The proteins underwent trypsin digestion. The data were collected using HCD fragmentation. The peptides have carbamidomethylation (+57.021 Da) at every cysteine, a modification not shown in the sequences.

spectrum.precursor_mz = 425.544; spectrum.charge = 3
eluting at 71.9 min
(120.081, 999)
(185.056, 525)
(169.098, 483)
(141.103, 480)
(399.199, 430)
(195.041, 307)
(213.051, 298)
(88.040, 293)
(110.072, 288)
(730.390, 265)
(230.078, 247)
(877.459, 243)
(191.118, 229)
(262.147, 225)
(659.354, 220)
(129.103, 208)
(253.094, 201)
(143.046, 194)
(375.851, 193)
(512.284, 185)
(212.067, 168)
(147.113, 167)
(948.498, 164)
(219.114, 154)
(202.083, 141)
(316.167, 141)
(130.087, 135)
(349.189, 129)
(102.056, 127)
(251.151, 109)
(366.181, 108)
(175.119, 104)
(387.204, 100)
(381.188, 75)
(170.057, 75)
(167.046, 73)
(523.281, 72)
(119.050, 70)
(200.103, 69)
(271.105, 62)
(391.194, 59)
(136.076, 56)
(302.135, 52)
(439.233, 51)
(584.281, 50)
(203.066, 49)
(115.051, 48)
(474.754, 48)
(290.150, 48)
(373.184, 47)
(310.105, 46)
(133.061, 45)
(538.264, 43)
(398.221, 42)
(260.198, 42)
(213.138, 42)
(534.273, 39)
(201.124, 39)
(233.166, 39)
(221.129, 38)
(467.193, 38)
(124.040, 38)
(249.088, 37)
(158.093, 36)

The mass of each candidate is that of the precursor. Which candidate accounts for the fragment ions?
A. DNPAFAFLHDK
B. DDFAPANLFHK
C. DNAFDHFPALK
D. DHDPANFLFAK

Best fit: A
The b and y ion matches total 12 for A, 1 for B, 4 for C and 2 for D.

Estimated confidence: high
Peaks accounted for:
a1: 88.040
imm H: 110.072
imm F: 120.081
y1-18: 129.103
y1-17: 130.087
int(PA-28): 141.103
y1: 147.113
int(PA): 169.098
int(AF-28): 191.118
y3^2: 200.103
a2: 202.083
b2-18: 212.067
b2-17: 213.051
int(AF): 219.114
b2: 230.078
int(LH): 251.151
int(HD): 253.094
int(AFA): 290.150
b3-17: 310.105
int(PAF): 316.167
y9^3: 349.189
int(FAF): 366.181
y3-18: 381.188
y10^3: 387.204
int(FLH): 398.221
y3: 399.199
y7^2: 439.233
y8^2: 474.754
y4: 512.284
y9^2: 523.281
int(PAFAF): 534.273
y5: 659.354
y6: 730.390
y7: 877.459
y8: 948.498